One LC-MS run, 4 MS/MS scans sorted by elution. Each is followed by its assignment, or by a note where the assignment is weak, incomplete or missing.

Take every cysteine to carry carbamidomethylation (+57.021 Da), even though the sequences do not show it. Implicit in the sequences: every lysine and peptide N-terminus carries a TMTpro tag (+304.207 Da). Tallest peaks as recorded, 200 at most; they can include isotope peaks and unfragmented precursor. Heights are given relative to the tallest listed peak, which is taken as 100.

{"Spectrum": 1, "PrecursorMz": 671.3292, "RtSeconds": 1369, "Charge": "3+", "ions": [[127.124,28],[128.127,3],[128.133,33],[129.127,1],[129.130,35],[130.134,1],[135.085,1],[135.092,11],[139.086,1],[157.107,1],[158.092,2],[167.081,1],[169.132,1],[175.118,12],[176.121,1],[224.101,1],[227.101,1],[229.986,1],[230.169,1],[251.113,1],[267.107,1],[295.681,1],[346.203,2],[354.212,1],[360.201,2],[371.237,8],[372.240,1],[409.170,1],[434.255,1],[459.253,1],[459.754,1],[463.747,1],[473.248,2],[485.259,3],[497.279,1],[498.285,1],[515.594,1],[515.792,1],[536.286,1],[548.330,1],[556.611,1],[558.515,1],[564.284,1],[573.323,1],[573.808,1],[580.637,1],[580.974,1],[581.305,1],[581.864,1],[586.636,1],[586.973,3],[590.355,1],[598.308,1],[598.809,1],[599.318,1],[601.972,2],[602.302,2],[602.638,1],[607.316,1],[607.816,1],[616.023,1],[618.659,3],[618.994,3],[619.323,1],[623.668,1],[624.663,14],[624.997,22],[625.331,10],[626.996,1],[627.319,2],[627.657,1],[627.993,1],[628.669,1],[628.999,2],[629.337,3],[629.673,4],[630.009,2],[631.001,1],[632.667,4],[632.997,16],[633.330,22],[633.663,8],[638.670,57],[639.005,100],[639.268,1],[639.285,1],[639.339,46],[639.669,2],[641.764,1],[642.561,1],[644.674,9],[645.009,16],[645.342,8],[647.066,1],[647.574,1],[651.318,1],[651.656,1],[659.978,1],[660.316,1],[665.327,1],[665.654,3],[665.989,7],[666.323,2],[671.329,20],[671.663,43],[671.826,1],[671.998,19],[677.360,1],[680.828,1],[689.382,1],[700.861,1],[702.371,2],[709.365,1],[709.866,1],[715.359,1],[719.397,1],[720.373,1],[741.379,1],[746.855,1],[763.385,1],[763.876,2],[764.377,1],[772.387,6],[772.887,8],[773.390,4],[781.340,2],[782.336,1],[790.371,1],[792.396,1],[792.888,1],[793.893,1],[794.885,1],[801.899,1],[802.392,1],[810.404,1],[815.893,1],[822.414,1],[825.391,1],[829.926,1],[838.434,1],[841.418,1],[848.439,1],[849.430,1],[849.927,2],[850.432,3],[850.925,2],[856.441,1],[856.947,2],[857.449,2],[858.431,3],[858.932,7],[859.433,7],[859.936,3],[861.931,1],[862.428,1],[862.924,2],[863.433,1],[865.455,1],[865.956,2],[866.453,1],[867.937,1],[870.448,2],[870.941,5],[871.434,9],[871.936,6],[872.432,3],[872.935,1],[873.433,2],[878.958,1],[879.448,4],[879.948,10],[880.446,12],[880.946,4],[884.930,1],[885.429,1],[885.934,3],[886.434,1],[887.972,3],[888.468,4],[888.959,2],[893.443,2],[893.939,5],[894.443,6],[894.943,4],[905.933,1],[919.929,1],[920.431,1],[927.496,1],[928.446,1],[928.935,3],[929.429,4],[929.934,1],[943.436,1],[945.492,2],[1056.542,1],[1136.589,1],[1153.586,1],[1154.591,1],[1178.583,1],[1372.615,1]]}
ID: EREPEAASSRGS[+79.9663]PVR
Confidence in the match: moderate, 70%
Other contenders: EREPEAASS[+79.9663]RGSPVR (very weak, 10%); EREPEAAS[+79.9663]SRGSPVR (very weak, 10%)
From protein: Ubiquitin carboxyl-terminal hydrolase 39 (USP39, Q53GS9) | Observed mass: 2010.966 Da
Interpreted peaks for the first candidate:
- reporter ion, 127.124
- reporter ion, 128.127
- reporter ion, 128.133
- reporter ion, 129.127
- reporter ion, 129.130
- reporter ion, 130.134
- y1-H2O, 157.107
- y1-NH3, 158.092
- y1, 175.118
- y1 isotope, 176.121
- b2 2+, 295.681
- y3-NH3, 354.212
- b3 2+, 360.201
- y3, 371.237
- y3 isotope, 372.240
- b1, 434.255
- b5 2+, 473.248
- y10-H3PO4 2+, 485.259
- y5-H3PO4, 497.279
- b2-NH3, 573.323
- b2, 590.355
- y12-H3PO4 2+, 598.308
- y12-H3PO4 2+ isotope, 598.809
- parent-H3PO4 3+, 638.670
- parent-H3PO4 3+ isotope, 639.005
- parent-H3PO4 3+ 2nd isotope, 639.339
- parent-H3PO4 3+ 3rd isotope, 639.669
- parent-H2O 3+, 665.327
- parent-NH3 3+, 665.654
- parent-NH3 3+ isotope, 665.989
- parent-NH3 3+ 2nd isotope, 666.323
- parent 3+, 671.329
- parent 3+ isotope, 671.663
- parent 3+ 2nd isotope, 671.998
- b3-NH3, 702.371
- b10 2+, 709.365
- b10 2+ isotope, 709.866
- b3, 719.397
- b12-H3PO4 2+, 772.387
- b12-H3PO4 2+ isotope, 772.887
- b12-H3PO4 2+ 2nd isotope, 773.390
- b14-H3PO4 2+, 870.448
- b5, 945.492

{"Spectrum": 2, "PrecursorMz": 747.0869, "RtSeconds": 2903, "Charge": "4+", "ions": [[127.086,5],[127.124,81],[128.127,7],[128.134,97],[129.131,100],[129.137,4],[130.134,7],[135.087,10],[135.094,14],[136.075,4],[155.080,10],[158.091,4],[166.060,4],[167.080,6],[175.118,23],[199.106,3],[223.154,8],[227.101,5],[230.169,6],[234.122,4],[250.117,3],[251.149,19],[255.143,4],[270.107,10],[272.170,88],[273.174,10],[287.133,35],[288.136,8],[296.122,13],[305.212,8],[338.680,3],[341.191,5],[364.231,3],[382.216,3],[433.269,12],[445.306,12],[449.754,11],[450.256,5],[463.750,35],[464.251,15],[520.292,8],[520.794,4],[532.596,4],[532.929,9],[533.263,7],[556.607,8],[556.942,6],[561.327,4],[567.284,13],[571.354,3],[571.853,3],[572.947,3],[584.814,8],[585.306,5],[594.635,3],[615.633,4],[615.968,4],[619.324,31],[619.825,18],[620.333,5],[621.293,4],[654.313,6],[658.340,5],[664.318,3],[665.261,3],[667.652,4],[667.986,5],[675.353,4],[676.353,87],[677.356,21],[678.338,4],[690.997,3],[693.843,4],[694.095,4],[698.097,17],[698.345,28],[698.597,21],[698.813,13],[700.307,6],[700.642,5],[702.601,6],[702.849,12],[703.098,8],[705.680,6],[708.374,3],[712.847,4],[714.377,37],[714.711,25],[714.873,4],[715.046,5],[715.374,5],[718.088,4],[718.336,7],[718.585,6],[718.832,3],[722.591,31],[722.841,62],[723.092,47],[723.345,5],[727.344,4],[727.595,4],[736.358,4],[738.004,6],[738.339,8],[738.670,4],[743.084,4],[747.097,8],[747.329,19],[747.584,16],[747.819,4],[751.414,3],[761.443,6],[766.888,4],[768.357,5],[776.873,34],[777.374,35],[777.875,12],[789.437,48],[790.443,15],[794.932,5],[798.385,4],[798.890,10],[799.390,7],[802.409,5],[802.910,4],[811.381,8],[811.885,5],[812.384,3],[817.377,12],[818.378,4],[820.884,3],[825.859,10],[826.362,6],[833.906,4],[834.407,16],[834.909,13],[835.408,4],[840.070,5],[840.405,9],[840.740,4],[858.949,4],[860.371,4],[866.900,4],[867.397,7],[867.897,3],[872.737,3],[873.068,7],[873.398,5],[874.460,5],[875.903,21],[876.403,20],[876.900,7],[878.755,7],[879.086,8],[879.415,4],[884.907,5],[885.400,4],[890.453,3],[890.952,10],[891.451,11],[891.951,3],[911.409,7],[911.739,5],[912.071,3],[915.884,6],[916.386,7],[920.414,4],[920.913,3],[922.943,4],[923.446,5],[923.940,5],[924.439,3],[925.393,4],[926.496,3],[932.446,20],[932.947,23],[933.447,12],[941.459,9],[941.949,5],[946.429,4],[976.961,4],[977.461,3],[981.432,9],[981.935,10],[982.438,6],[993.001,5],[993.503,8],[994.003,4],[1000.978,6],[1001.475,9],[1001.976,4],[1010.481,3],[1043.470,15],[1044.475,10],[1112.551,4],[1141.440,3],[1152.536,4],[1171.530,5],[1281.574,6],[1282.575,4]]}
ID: QQDLHLES[+79.9663]PQRQPEYSPES[+79.9663]PR
Confidence in the match: strong, 95%
PTMs: phosphorylation on S8 and phosphorylation on S19 | Formula: C115[13C]7H192N34[15N]2O47P2 | Share of listed intensity explained: 54% | From protein: Coiled-coil domain-containing protein 86 (CCDC86, Q9H6F5) | Observed mass: 2984.318 Da | Residues whose order the peaks leave open: P9-R11, P13-E14, Y15-S16, P17-S19
Interpreted peaks:
- reporter ion, 127.124
- reporter ion, 128.127
- reporter ion, 128.134
- reporter ion, 129.131
- reporter ion, 129.137
- reporter ion, 130.134
- imm. Y, 136.075
- y1-NH3, 158.091
- y1, 175.118
- internal PE-CO, 199.106
- internal LH-CO, 223.154
- internal PE, 227.101
- internal LH, 251.149
- y2-NH3, 255.143
- y2, 272.170
- y2 isotope, 273.174
- intact tag, 305.212
- y3-H3PO4, 341.191
- internal LHL, 364.231
- internal PQR, 382.216
- b1, 433.269
- b5 2+, 463.750
- b5 2+ isotope, 464.251
- b6 2+, 520.292
- b6 2+ isotope, 520.794
- b2, 561.327
- y5-H3PO4, 567.284
- b11 3+, 572.947
- b7 2+, 584.814
- b12 3+, 615.633
- b12 3+ isotope, 615.968
- b8-H3PO4 2+, 619.324
- b8-H3PO4 2+ isotope, 619.825
- y6-H3PO4, 654.313
- b3-H2O, 658.340
- y11-H3PO4 2+, 664.318
- y5, 665.261
- b3, 676.353
- b3 isotope, 677.356
- b14 3+, 690.997
- parent-H3PO4 4+, 722.591
- parent-H3PO4 4+ isotope, 722.841
- parent-H3PO4 4+ 2nd isotope, 723.092
- parent-H3PO4 4+ 3rd isotope, 723.345
- a4, 761.443
- y13-H3PO4 2+, 776.873
- y13-H3PO4 2+ isotope, 777.374
- y13-H3PO4 2+ 2nd isotope, 777.875
- b4, 789.437
- b4 isotope, 790.443
- y7-H3PO4, 817.377
- y7-H3PO4 isotope, 818.378
- y13 2+, 825.859
- y13 2+ isotope, 826.362
- y14-H3PO4 2+, 860.371
- b12 2+, 922.943
- b12 2+ isotope, 923.446
- b12 2+ 2nd isotope, 923.940
- b12 2+ 3rd isotope, 924.439
- b5, 926.496
- y16-H3PO4 2+, 981.432
- y16-H3PO4 2+ isotope, 981.935
- y16-H3PO4 2+ 2nd isotope, 982.438
- y9-H3PO4, 1043.470
- y9-H3PO4 isotope, 1044.475
- y9, 1141.440
- b16-NH3 2+, 1152.536
- y10-H3PO4, 1171.530

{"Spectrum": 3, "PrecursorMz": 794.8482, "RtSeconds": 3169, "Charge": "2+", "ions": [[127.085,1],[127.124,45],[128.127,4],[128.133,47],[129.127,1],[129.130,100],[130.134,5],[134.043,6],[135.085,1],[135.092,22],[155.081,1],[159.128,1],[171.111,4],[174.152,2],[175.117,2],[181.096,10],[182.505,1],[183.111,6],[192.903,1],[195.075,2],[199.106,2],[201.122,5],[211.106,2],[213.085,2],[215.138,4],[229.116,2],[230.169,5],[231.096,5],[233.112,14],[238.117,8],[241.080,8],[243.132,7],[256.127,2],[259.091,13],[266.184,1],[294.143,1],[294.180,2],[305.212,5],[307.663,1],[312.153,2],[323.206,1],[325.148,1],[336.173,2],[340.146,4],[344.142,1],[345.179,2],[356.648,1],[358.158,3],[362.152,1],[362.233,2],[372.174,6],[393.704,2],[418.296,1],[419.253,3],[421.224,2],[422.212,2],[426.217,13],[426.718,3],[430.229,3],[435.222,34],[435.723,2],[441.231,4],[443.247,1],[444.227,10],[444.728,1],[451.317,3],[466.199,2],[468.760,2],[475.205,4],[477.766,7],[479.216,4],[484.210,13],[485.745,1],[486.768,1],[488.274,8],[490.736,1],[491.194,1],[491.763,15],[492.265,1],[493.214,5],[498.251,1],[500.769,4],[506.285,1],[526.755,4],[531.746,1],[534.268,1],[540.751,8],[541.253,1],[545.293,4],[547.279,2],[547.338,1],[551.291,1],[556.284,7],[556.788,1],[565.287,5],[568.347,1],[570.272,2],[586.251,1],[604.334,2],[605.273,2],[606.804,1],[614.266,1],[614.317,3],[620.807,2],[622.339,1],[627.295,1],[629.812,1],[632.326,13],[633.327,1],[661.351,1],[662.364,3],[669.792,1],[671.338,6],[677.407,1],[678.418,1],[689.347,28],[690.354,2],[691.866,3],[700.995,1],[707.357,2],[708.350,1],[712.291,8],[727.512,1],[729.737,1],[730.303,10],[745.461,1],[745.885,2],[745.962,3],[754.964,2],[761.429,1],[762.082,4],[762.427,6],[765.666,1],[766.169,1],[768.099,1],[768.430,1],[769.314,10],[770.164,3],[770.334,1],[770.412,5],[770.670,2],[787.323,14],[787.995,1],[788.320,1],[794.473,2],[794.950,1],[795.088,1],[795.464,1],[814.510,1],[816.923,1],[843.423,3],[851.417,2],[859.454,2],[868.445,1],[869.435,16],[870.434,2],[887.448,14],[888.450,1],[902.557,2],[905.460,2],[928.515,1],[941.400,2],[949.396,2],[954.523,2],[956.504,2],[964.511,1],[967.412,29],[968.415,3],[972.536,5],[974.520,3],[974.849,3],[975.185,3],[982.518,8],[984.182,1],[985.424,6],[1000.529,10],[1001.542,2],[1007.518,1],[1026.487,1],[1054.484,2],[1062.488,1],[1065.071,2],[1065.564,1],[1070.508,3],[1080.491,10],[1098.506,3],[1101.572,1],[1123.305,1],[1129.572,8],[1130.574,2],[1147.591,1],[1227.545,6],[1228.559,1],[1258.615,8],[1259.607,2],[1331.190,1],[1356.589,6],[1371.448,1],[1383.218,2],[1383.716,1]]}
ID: GGS[+79.9663]GSGPTIEEVD
Confidence in the match: very strong, 99%
PTMs: phosphorylation on S3 | Formula: C56[13C]7H103N14[15N]2O29P | Share of listed intensity explained: 50% | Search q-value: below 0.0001 | Observed mass: 1587.682 Da | Residues whose order the peaks leave open: G4-S5, P7-T8, V12-D13
Interpreted peaks:
- reporter ion, 127.124
- reporter ion, 128.127
- reporter ion, 128.133
- reporter ion, 129.127
- reporter ion, 129.130
- reporter ion, 130.134
- y2, 233.112
- internal GPT-H2O, 238.117
- internal GPT, 256.127
- intact tag, 305.212
- internal EEV-H2O, 340.146
- y3-H2O, 344.142
- internal EEV, 358.158
- y3, 362.152
- b1, 362.233
- internal IEE, 372.174
- b2, 419.253
- internal PTIE, 441.231
- b3-H3PO4, 488.274
- y4, 491.194
- b4-H3PO4, 545.293
- internal PTIEE, 570.272
- b3, 586.251
- b5-H3PO4, 632.326
- b5-H3PO4 isotope, 633.327
- b6-H3PO4, 689.347
- b6-H3PO4 isotope, 690.354
- b5-H2O, 712.291
- b5, 730.303
- b6-H2O, 769.314
- b6, 787.323
- b6 isotope, 788.320
- b8-H3PO4, 887.448
- b8-H3PO4 isotope, 888.450
- b8-H2O, 967.412
- b8-H2O isotope, 968.415
- b8, 985.424
- b9-H3PO4, 1000.529
- a9, 1070.508
- b9-H2O, 1080.491
- b9, 1098.506
- b10-H3PO4, 1129.572
- b10-H3PO4 isotope, 1130.574
- b10, 1227.545
- b10 isotope, 1228.559
- b11-H3PO4, 1258.615
- b11-H3PO4 isotope, 1259.607
- b11, 1356.589

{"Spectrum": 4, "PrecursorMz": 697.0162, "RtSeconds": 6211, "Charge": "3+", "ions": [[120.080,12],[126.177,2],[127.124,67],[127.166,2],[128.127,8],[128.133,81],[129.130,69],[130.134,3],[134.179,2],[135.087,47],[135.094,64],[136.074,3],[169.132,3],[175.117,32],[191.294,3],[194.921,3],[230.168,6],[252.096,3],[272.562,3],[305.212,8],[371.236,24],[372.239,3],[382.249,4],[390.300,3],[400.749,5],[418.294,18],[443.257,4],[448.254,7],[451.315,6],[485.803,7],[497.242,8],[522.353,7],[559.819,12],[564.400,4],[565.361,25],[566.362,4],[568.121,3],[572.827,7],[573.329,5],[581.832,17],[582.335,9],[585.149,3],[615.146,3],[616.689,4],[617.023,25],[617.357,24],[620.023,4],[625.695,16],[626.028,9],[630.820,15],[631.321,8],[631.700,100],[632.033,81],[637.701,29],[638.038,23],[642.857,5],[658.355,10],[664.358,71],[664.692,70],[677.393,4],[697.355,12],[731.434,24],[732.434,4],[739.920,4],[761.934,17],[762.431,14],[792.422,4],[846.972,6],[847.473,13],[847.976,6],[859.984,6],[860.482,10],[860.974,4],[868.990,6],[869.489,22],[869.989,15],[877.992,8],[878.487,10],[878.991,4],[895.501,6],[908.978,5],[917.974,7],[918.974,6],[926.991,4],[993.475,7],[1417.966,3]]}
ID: LFPS[+79.9663]PGLPTRTS[+79.9663]PVR
Confidence in the match: moderate, 75%
Other contenders: LFPS[+79.9663]PGLPT[+79.9663]RTSPVR (very weak, 5%); LFPS[+79.9663]PGLPTRT[+79.9663]SPVR (very weak, 5%)
From protein: Patatin-like phospholipase domain-containing protein 6 (PNPLA6, Q8IY17) | Observed mass: 2088.027 Da
Interpreted peaks for the first candidate:
- imm. F, 120.080
- reporter ion, 127.124
- reporter ion, 128.127
- reporter ion, 128.133
- reporter ion, 129.130
- reporter ion, 130.134
- y1, 175.117
- intact tag, 305.212
- y3, 371.236
- y3 isotope, 372.239
- a1, 390.300
- b1, 418.294
- y8-H3PO4 2+, 448.254
- y8 2+, 497.242
- b2, 565.361
- b2 isotope, 566.362
- y11-H3PO4 2+, 581.832
- y11-H3PO4 2+ isotope, 582.335
- y11 2+, 630.820
- y11 2+ isotope, 631.321
- parent-H3PO4 3+, 664.358
- parent-H3PO4 3+ isotope, 664.692
- b4-H3PO4, 731.434
- b4-H3PO4 isotope, 732.434
- y8-H3PO4, 895.501
- b14-H3PO4 2+, 908.978
- y8, 993.475

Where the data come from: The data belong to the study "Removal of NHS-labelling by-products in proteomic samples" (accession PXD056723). Species in the dataset: Homo sapiens and Bos taurus. Recorded for this sample: strain: Expi293; material: cell line tryptic peptides; treatment: pooled quench conditions; extract: phosphopeptide enriched (Zr IMAC); pooled channels: Tris, hydroxylamine, methylamine quench. The peptides result from digestion with trypsin. Instrument: Orbitrap Ascend; fragmentation: HCD.